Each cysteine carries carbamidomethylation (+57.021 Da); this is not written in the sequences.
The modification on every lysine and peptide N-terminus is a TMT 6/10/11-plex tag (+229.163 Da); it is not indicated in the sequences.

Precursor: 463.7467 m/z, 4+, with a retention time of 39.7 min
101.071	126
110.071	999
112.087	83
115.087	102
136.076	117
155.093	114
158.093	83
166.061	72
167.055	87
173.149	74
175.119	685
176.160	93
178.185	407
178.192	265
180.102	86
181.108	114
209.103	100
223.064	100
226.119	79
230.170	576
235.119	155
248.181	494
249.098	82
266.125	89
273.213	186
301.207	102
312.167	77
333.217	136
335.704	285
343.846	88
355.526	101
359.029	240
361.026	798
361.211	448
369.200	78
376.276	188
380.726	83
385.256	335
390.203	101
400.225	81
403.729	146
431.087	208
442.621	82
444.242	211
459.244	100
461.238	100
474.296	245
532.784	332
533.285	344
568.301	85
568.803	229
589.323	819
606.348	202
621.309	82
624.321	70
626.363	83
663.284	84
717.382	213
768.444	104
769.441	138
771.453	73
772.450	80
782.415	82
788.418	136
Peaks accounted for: {"175.119": "y1 +R", "385.256": "y3 +PI", "335.704": "y5^2 +ER", "400.225": "y6^2 +E", "532.784": "y8^2 +HQ", "355.526": "y8^3", "568.301": "y9^2 +A", "361.211": "b1 +M", "474.296": "b2 +I", "589.323": "b3 +D", "717.382": "b4 +Q", "788.418": "b5 +A", "158.093": "y1-NH3", "782.415": "y6-NH3", "333.217": "a1", "459.244": "precursor-H2O^4", "181.108": "int(AH-CO)", "209.103": "int(AH)", "266.125": "int(HQ)", "101.071": "Imm-Q", "110.071": "Imm-H", "112.087": "Imm-R-NH3", "230.170": "intact tag", "533.285": "y8^2 M+1"}
Rank 1: MIDQAHQEERPIR
Assignment confidence: confident
Modifications: only the fixed ones
Elemental formula: C75[13C]4H131N24[15N]O24S
Bonds covered: 9 of 12
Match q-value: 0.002
Protein: Eukaryotic translation initiation factor 3 subunit K (EIF3K, Q9UBQ5)
Protein positions: 88-100
Neutral mass: 1850.958 Da

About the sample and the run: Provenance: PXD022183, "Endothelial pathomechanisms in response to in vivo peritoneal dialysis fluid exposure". Sample from Homo sapiens. Protein cleavage by trypsin. Acquired on Q Exactive with HCD.